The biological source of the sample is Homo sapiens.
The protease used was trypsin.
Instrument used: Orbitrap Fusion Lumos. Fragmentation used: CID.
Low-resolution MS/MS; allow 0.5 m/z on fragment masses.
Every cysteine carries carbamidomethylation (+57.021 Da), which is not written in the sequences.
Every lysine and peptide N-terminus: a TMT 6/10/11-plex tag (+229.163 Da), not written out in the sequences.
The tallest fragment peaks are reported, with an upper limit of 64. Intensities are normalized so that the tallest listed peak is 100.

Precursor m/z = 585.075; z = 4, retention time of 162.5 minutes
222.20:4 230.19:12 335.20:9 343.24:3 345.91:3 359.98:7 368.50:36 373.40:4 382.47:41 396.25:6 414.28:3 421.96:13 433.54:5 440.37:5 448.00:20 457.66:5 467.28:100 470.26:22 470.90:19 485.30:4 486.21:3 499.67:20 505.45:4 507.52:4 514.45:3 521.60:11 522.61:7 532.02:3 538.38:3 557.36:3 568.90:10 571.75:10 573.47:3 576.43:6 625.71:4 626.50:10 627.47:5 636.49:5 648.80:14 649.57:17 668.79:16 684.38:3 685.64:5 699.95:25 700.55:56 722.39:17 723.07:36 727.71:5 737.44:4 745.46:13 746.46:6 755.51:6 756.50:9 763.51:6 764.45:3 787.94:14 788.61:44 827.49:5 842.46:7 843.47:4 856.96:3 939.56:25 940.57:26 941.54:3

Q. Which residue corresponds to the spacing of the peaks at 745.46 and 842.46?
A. The two peaks differ by 97.00; this matches proline (P), residue mass 97.05.

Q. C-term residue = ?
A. R, that is, arginine.

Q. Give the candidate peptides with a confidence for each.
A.
1) PLWHMFKPPPALECR 0.99

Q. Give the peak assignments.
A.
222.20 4 ?
230.19 12 ?
335.20 9 y2
343.24 3 ?
345.91 3 ?
359.98 7 ?
368.50 36 ?
373.40 4 ?
382.47 41 b4^2+
396.25 6 ?
414.28 3 ?
421.96 13 y7^2+
433.54 5 ?
440.37 5 b2
448.00 20 b5^2+
457.66 5 ?
467.28 100 b7^3+
470.26 22 y8^2+
470.90 19 ?
485.30 4 ?
486.21 3 ?
499.67 20 b8^3+
505.45 4 ?
507.52 4 ?
514.45 3 ?
521.60 11 b6^2+
522.61 7 ?
532.02 3 ?
538.38 3 ?
557.36 3 ?
568.90 10 ?
571.75 10 y12^3+
573.47 3 ?
576.43 6 ?
625.71 4 ?
626.50 10 b3
627.47 5 b3 iso1
636.49 5 ?
648.80 14 y9^2+
649.57 17 ?
668.79 16 b13^3+
684.38 3 ?
685.64 5 ?
699.95 25 b7^2+
700.55 56 ?
722.39 17 y10^2+
723.07 36 ?
727.71 5 ?
737.44 4 ?
745.46 13 y6
746.46 6 y6 iso1
755.51 6 ?
756.50 9 ?
763.51 6 b4
764.45 3 b4 iso1
787.94 14 y11^2+ or b9-H2O^2+
788.61 44 ?
827.49 5 ?
842.46 7 y7
843.47 4 y7 iso1
856.96 3 ?
939.56 25 y8
940.57 26 y13-H2O^2+
941.54 3 ?

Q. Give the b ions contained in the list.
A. b2, b3, b4, b5, b6, b7, b8 and b13.

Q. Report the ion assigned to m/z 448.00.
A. m/z 448.00 is labelled b5^2+, which refers to the first 5 residues (PLWHM), charge 2+.